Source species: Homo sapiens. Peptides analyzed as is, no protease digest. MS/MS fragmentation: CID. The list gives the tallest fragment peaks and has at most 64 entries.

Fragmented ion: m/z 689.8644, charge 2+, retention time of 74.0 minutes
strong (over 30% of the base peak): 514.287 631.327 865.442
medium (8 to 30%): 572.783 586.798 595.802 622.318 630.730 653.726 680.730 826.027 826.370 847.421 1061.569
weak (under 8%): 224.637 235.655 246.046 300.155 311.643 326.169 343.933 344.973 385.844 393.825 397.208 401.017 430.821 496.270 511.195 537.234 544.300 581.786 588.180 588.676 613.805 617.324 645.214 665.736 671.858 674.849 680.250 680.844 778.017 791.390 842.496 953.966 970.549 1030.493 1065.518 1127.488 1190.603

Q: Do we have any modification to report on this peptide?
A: None.

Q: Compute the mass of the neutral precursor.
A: M = (m/z − 1.00728) × 2 = 1377.714 Da.

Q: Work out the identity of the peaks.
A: 514.29 [y5]; 842.50 [y8 +KTV]; 970.55 [y9 +Q]; 537.23 [b5]; 865.44 [b8 +KTV]; 1061.57 [b10 +PV]; 1190.60 [b11 +E]; 595.80 [b11^2+]; 631.33 [b12^2+ +A]; 300.16 [y3-H2O]; 496.27 [y5-H2O]; 847.42 [b8-H2O]; 586.80 [b11-H2O^2+]; 622.32 [b12-H2O^2+]; 326.17 [int PVE]; 397.21 [int PVEA]

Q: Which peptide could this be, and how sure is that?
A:
#1 SSAYQKTVPVEAV: firm